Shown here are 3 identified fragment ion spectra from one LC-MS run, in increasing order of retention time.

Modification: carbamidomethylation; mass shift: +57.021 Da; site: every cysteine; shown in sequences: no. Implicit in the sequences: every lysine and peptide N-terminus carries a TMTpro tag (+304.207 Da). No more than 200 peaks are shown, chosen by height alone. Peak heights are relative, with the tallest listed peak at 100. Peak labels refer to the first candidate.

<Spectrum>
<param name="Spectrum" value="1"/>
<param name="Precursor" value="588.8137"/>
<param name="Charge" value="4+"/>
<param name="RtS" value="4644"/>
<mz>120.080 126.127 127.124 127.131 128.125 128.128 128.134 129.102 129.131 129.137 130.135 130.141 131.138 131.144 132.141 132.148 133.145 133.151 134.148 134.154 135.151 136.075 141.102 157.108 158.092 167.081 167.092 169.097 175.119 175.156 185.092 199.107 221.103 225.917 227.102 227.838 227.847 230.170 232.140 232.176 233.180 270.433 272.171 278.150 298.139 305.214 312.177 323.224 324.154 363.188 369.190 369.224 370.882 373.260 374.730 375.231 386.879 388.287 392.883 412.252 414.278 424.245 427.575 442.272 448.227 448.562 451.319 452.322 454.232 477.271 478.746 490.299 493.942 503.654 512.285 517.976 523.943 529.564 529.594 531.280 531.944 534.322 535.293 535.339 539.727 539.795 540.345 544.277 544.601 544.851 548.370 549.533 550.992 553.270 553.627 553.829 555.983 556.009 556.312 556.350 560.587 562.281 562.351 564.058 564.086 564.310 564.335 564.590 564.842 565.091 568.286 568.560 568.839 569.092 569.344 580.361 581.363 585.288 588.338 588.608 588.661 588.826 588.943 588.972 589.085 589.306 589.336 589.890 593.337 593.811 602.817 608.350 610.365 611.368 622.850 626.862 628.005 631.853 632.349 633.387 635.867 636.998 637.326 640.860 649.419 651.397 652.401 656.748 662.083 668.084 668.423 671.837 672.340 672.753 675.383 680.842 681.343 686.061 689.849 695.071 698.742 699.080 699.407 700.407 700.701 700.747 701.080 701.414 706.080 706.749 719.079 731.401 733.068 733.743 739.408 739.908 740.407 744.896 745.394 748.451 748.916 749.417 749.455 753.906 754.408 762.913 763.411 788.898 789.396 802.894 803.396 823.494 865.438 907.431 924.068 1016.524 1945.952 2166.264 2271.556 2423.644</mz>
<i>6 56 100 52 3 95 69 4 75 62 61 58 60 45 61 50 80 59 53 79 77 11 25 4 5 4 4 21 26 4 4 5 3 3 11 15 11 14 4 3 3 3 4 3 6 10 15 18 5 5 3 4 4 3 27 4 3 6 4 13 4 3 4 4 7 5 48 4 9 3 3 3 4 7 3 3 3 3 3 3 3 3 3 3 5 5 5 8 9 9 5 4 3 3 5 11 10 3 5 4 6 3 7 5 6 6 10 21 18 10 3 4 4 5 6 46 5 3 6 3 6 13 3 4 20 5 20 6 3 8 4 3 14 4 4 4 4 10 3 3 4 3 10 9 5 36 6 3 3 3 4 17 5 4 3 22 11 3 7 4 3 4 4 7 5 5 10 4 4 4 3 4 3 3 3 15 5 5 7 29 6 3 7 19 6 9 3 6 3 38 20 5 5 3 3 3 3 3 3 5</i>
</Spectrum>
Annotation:
- 451.32: y1 +K
- 580.36: y2 +E
- 651.40: y3 +A
- 748.45: y4 +P
- 374.73: y4 2+
- 442.27: b1 +H
- 369.19: b6 3+
- 602.82: b7 2+ +V
- 689.85: b9 2+ +SS
- 802.89: b11 2+ +PE
- 562.35: y2-H2O
- 633.39: y3-H2O
- 369.22: b3-NH3 2+
- 823.49: b4-H3PO4
- 412.25: b4-H3PO4 2+
- 544.28: b6-H2O 2+
- 553.83: b7-H3PO4 2+
- 593.81: b7-H2O 2+
- 637.33: b8-H2O 2+
- 640.86: b9-H3PO4 2+
- 680.84: b9-H2O 2+
- 753.91: b11-H3PO4 2+
- 414.28: a1
- 298.14: internal EPA
- 324.15: internal PEP
- 305.21: whole tag
- 126.13: reporter ion
- 127.12: reporter ion
- 127.13: reporter ion
- 128.13: reporter ion
- 128.13: reporter ion
- 128.13: reporter ion
- 129.13: reporter ion
- 129.14: reporter ion
- 130.14: reporter ion
- 130.14: reporter ion
- 131.14: reporter ion
- 131.14: reporter ion
- 132.14: reporter ion
- 132.15: reporter ion
- 133.15: reporter ion
- 133.15: reporter ion
- 134.15: reporter ion
- 134.15: reporter ion
- 135.15: reporter ion
- 375.23: y4 2+ isotope
- 452.32: y1 isotope
- 581.36: y2 isotope
- 652.40: y3 isotope
- 681.34: b9-H2O 2+ isotope
- 749.46: y4 isotope
- 754.41: b11-H3PO4 2+ isotope
- 803.40: b11 2+ isotope
Peptide call: HRRS[Phospho]PSVSSPEPAEK
Confidence in the match: 98%
Precursor mass error: +0.5 ppm | Explained intensity: 66% | Source protein: Serine/arginine repetitive matrix protein 2 (SRRM2, Q9UQ35) | Residues: 1724-1738

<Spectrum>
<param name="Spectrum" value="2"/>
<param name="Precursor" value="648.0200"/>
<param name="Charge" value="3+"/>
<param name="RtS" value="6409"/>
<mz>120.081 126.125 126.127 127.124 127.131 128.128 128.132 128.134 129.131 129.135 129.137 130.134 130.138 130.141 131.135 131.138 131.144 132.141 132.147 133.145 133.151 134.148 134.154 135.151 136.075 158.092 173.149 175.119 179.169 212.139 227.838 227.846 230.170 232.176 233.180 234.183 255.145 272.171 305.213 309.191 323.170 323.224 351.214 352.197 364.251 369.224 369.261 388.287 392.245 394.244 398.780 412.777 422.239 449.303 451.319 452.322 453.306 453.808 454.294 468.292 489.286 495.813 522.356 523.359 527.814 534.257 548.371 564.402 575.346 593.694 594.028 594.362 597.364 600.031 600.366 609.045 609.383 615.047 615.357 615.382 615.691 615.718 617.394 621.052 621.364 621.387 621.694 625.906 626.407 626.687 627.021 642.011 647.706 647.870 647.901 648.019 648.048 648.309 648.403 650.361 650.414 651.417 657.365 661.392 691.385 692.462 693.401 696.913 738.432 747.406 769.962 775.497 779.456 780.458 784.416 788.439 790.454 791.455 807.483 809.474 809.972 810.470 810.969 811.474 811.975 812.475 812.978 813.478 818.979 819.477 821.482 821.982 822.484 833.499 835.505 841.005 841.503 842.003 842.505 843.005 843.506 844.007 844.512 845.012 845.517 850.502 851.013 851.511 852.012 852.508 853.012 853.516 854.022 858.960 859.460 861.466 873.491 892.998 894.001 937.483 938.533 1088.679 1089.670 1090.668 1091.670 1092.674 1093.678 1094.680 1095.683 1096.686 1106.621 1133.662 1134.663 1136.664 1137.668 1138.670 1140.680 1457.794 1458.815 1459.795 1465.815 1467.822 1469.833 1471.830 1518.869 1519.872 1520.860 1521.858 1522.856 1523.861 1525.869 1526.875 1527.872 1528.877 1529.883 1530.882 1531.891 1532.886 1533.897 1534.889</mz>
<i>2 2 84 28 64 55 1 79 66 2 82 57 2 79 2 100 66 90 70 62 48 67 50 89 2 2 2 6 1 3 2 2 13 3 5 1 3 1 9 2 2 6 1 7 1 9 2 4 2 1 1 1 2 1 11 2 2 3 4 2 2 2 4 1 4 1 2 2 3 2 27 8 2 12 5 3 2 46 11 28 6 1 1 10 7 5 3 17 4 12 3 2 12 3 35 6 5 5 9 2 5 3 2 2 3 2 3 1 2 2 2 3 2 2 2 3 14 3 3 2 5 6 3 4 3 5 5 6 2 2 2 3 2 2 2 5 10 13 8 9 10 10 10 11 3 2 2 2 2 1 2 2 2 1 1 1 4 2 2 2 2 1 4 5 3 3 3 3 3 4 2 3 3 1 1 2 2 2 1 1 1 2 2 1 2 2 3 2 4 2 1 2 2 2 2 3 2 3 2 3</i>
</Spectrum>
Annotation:
- 175.12: y1 +R
- 272.17: y2 +P
- 369.22: y3 +P
- 468.29: y4 +V
- 693.40: y6 +PQ
- 790.45: y7 +P
- 937.48: y8 +M[Oxidation]
- 392.25: b1 +S
- 412.78: b2 2+ +K
- 158.09: y1-NH3
- 255.15: y2-NH3
- 351.21: y3-H2O
- 352.20: y3-NH3
- 873.49: y8-CH4SO
- 454.29: b3-H3PO4 2+
- 527.81: b4-H3PO4 2+
- 738.43: b8-H3PO4 2+
- 364.25: a1
- 615.36: prec-H3PO4 3+
- 626.69: prec-CH4SO 3+
- 642.01: prec-H2O 3+
- 648.02: prec 3+
- 305.21: whole tag
- 126.13: reporter ion
- 126.13: reporter ion
- 127.12: reporter ion
- 127.13: reporter ion
- 128.13: reporter ion
- 128.13: reporter ion
- 128.13: reporter ion
- 129.13: reporter ion
- 129.14: reporter ion
- 129.14: reporter ion
- 130.13: reporter ion
- 130.14: reporter ion
- 130.14: reporter ion
- 131.14: reporter ion
- 131.14: reporter ion
- 131.14: reporter ion
- 132.14: reporter ion
- 132.15: reporter ion
- 133.15: reporter ion
- 133.15: reporter ion
- 134.15: reporter ion
- 134.15: reporter ion
- 135.15: reporter ion
- 615.69: prec-H3PO4 3+ isotope
- 627.02: prec-CH4SO 3+ isotope
- 791.46: y7 isotope
Peptide call: SKT[Phospho]M[Oxidation]PPQVPPR
Confidence in the match: 90%
Close rivals: S[Phospho]KTM[Oxidation]PPQVPPR (confidence 5%)
Precursor mass error: -1.2 ppm | Explained intensity: 68% | Source protein: Phosphatidylinositol 4-phosphate 3-kinase C2 domain-containing subunit beta (PIK3C2B, O00750) | Residues: 277-287

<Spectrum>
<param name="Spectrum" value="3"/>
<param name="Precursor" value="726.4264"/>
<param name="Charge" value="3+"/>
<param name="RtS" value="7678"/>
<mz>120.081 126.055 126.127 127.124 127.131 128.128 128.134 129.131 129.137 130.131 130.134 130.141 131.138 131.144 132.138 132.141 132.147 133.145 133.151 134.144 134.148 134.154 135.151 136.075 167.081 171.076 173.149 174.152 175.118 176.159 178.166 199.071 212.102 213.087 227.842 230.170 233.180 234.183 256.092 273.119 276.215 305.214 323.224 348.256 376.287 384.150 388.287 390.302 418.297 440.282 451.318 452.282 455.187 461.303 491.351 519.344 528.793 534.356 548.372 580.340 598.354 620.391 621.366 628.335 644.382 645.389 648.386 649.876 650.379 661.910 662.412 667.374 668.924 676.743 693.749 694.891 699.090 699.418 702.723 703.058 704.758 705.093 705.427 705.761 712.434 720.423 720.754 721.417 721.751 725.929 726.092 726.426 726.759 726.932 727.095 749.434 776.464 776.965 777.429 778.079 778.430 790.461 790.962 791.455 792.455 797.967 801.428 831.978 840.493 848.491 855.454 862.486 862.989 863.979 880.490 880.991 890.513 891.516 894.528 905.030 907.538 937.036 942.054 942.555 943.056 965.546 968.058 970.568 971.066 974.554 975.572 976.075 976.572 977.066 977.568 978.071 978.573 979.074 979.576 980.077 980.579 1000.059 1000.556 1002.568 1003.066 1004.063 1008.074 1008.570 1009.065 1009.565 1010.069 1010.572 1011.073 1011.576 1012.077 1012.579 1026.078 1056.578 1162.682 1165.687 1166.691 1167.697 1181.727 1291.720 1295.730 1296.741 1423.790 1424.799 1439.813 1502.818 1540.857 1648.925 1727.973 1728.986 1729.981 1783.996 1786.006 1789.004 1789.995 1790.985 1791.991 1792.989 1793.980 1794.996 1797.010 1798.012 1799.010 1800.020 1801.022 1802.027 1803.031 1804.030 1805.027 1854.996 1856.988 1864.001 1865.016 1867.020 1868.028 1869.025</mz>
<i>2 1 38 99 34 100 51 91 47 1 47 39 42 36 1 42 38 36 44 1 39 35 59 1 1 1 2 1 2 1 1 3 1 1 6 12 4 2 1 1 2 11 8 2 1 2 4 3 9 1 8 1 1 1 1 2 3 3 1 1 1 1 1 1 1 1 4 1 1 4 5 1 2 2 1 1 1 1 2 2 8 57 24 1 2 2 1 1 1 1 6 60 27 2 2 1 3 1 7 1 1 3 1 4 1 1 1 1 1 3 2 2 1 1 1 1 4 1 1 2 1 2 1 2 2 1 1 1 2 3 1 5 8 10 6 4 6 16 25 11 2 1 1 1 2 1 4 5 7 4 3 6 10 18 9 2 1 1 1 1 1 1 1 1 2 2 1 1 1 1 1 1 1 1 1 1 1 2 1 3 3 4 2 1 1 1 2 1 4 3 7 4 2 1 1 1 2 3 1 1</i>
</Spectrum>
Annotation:
- 451.32: y1 +K
- 598.35: y2 +M[Oxidation]
- 855.45: y4 +EQ
- 644.38: y5 2+ +K
- 880.49: y9 2+
- 418.30: b1 +L
- 519.34: b2 +T
- 648.39: b3 +E
- 777.43: b4 +E
- 890.51: b5 +L
- 661.91: b6 2+ +K
- 790.46: b8 2+ +EQ
- 863.98: b9 2+ +M[Oxidation]
- 534.36: y2-CH4SO
- 580.34: y2-H2O
- 662.41: y3-CH4SO
- 791.46: y4-CH4SO
- 848.49: y9-CH4SO 2+
- 390.30: a1
- 491.35: a2
- 620.39: a3
- 749.43: a4
- 705.09: prec-CH4SO 3+
- 720.42: prec-H2O 3+
- 726.43: prec 3+
- 305.21: whole tag
- 126.13: reporter ion
- 127.12: reporter ion
- 127.13: reporter ion
- 128.13: reporter ion
- 128.13: reporter ion
- 129.13: reporter ion
- 129.14: reporter ion
- 130.13: reporter ion
- 130.13: reporter ion
- 130.14: reporter ion
- 131.14: reporter ion
- 131.14: reporter ion
- 132.14: reporter ion
- 132.14: reporter ion
- 132.15: reporter ion
- 133.15: reporter ion
- 133.15: reporter ion
- 134.14: reporter ion
- 134.15: reporter ion
- 134.15: reporter ion
- 135.15: reporter ion
- 705.43: prec-CH4SO 3+ isotope
- 705.76: prec-CH4SO 3+ 2nd isotope
- 720.75: prec-H2O 3+ isotope
- 726.76: prec 3+ isotope
- 727.10: prec 3+ 2nd isotope
- 778.43: b4 isotope
- 790.96: b8 2+ isotope
- 792.46: y4-CH4SO isotope
- 880.99: y9 2+ isotope
- 891.52: b5 isotope
Peptide call: LTEELKEQM[Oxidation]K
Confidence in the match: 90%
Precursor mass error: -1.0 ppm | Explained intensity: 76% | Source protein: Structural maintenance of chromosomes protein 1A (SMC1A, Q14683) | Residues: 681-690

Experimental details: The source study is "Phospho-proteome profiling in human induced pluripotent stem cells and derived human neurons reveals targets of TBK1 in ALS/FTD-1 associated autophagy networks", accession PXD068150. The sample analysed here came from Homo sapiens. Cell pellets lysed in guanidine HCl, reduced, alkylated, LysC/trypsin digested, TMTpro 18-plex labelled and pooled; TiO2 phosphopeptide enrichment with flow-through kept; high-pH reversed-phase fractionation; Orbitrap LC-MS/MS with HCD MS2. Conditions of this sample: method: TMTpro 18-plex, Orbitrap HCD MS2. Protease used: trypsin. Precursors were fragmented using HCD.